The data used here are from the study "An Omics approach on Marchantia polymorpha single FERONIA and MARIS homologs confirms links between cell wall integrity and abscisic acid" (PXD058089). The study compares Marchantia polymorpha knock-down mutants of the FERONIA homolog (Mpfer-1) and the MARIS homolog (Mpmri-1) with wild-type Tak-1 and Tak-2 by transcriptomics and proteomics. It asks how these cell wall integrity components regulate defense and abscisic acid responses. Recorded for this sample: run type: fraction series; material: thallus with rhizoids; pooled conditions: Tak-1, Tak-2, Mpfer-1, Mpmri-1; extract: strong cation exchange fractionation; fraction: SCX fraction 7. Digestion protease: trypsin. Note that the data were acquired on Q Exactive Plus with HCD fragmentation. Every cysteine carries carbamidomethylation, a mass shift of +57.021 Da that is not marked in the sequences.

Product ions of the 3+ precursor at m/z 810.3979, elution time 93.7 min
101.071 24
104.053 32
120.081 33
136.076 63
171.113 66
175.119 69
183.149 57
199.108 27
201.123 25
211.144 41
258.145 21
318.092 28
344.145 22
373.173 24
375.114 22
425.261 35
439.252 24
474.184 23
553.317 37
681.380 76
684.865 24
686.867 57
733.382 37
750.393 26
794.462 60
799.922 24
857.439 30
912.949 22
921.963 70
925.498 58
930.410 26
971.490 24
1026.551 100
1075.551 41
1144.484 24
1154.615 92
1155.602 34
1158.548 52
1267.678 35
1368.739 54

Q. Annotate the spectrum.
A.
y1+ 175.119
y3+ 425.261
y4+ 553.317
y5+ 681.380
y6+ 794.462
y7+ 925.498
y8+ 1026.551
y9+ 1154.615
y10+ 1267.678
y11+ 1368.739
y11++ 684.865
y12++ 750.393
y13++ 799.922
y14++ 857.439
y15++ 921.963
y16++ 971.490
y20++ 1158.548
b2+ 171.113
b3+ 258.145
b4+ 373.173
b9+ 930.410
y15-H2O++ 912.949
b11-H2O+ 1144.484
internal-SDD 318.092
internal-DVE 344.145
internal-GSDD 375.114
immonium Q 101.071
immonium M 104.053

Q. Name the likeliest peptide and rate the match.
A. IGSDDVEDVMTLQTMIQQHLR (prob. 0.99)

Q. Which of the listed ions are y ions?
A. y1, y3, y4, y5, y6, y7, y8, y9, y10, y11, y12, y13, y14, y15, y16 and y20.

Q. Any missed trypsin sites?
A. Zero missed sites.

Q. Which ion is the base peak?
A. The ion observed at m/z 1026.551 is y8+. It represents the last 8 residues (TMIQQHLR), charge 1+.